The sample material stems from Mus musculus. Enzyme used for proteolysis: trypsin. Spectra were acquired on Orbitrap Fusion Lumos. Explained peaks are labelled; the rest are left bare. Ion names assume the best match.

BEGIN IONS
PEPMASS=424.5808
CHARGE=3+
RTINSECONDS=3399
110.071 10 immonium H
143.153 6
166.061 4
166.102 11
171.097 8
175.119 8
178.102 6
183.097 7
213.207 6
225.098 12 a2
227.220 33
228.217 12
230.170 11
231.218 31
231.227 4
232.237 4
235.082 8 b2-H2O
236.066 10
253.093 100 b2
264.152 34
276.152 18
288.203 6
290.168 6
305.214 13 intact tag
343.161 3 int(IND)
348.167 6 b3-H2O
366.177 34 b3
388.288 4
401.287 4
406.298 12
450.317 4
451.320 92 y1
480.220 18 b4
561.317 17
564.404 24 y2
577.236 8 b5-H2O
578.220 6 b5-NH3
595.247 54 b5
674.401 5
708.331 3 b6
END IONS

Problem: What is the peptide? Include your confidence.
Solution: DHINDIIK[+304.2071] - secure, 99%

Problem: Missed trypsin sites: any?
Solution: Zero missed sites.

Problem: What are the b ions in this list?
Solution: b2, b3, b4, b5 and b6.

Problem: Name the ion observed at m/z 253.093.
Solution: The annotation at m/z 253.093 is b2, which stands for the first 2 residues (DH), charge 1+.